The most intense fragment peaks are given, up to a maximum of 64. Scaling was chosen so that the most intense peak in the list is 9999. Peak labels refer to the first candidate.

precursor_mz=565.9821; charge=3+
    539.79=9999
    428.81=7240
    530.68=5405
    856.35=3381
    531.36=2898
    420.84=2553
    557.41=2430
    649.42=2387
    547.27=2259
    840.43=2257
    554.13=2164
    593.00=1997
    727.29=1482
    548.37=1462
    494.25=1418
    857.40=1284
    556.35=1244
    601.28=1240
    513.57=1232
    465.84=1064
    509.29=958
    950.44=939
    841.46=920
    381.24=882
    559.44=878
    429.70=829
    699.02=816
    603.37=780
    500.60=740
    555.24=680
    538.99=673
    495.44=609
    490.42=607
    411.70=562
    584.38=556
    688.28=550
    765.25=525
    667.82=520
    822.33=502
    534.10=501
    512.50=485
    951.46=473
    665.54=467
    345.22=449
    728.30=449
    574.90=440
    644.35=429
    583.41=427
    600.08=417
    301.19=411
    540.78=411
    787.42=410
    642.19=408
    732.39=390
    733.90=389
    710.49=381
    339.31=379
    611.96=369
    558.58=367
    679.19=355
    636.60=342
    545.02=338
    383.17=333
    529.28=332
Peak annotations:
601.28	y7
688.28	y8 +S
856.35	y10 +PA
428.81	y10(2+)
513.57	y12(2+) +GL
557.41	y13(2+) +S
593.00	y14(2+) +A
649.42	y15(2+) +L
699.02	y16(2+) +V
727.29	b8
840.43	b9 +L
420.84	b9(2+)
381.24	b4-H2O
494.25	b5-H2O
539.79	b12-H2O(2+) or b12-NH3(2+)
495.44	b5-H2O 13C
728.30	b8 13C
841.46	b9 13C
857.40	y10 13C
Putative peptide: EAVVLASGLPASPGAATGK (99%)
PTMs: none | Formula: C74H126N20O25 | Mass error: +2.5 ppm | Intensity explained: 55% | Bonds covered: 9 of 18 | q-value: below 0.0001 | Observed mass: 1694.924 Da | Residues the ladder does not order: E1-V3, P10-A11, P13-K19

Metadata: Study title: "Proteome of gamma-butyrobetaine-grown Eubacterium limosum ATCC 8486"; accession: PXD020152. The sample analysed here came from Eubacterium limosum. Proteolytic enzyme: trypsin. Analysis was carried out on Orbitrap Fusion. The fragment scans are low resolution (about ±0.5 m/z).